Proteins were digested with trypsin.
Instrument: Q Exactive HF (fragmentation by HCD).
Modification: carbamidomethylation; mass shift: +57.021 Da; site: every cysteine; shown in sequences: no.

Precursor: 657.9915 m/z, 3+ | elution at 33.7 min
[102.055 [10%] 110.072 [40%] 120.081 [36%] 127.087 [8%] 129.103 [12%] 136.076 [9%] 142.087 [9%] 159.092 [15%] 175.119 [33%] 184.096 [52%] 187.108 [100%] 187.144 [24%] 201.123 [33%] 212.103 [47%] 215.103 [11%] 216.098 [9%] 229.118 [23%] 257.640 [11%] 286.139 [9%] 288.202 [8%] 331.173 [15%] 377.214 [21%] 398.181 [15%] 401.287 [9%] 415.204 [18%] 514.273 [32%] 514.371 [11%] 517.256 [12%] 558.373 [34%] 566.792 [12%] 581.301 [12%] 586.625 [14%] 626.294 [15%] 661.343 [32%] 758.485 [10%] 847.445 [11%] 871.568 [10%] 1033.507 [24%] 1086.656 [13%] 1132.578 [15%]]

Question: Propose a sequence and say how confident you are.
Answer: DVPNWK[+100.0160]VGESVFHTTR
Estimated confidence: 0.99

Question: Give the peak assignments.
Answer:
175.119: y1+
377.214: y3+
514.273: y4+
257.640: y4++
661.343: y5+
331.173: y5++
847.445: y7+
1033.507: y9+
517.256: y9++
1132.578: y10+
566.792: y10++
586.625: y14+++
215.103: b2+
187.108: a2+
212.103: internal PN
286.139: internal VGE
398.181: internal PNW
626.294: internal PNWK[+100.0160]
102.055: imm(E)
110.072: imm(H)
120.081: imm(F)
159.092: imm(W)